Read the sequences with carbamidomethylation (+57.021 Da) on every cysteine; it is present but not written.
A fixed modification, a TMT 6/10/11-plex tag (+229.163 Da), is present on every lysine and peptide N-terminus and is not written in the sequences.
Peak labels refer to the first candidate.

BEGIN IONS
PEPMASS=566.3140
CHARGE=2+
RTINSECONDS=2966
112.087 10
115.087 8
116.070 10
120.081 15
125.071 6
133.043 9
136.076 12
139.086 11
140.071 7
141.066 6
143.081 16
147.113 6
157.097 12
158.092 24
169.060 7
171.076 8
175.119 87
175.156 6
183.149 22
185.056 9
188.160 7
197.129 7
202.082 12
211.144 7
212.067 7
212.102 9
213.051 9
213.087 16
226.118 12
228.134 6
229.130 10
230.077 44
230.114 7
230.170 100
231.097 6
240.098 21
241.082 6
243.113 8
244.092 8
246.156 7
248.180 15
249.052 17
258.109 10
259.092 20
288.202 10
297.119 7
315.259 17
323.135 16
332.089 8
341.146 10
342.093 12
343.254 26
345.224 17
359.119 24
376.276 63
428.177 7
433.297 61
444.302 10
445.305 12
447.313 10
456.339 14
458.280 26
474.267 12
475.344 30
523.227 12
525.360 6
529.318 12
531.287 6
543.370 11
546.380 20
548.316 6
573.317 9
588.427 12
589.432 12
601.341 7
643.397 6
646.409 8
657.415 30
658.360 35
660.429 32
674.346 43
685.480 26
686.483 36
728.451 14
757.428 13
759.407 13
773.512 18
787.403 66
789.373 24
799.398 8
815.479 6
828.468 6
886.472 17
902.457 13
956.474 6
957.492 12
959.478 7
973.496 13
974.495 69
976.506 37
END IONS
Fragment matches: 175.119 y1 +R, 246.156 y2 +A, 345.224 y3 +V, 474.267 y4 +E, 674.346 y6 +AE, 789.373 y7 +D, 343.254 b1 +L, 458.280 b2 +D, 529.318 b3 +A, 658.360 b4 +E, 787.403 b5 +E, 886.472 b6 +V, 158.092 y1-NH3, 229.130 y2-NH3, 315.259 a1, 759.407 a5, 112.087 immonium R-NH3, 230.170 intact tag
Interpretation: LDAEEVAR, 99%
PTMs: only the fixed ones; Formula: C45[13C]4H83N12[15N]O17; Precursor mass error: +0.0 ppm; Explained intensity: 32%; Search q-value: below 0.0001; Source protein: NADPH:adrenodoxin oxidoreductase, mitochondrial (FDXR, P22570); Species: Homo sapiens; Precursor neutral mass: 1130.613 Da; Stretches of unproven order: none

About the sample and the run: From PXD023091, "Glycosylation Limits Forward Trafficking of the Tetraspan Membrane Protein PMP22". The sample was taken from Homo sapiens. Experimental condition: strain: HEK293; material: cell lysate; treatment: anti-myc co-immunoprecipitation (PMP22 bait); extract: anti-myc immunoprecipitate; method: TMT 6-plex, MudPIT LC-MS/MS. Protease used: trypsin. Peptides were fragmented with HCD.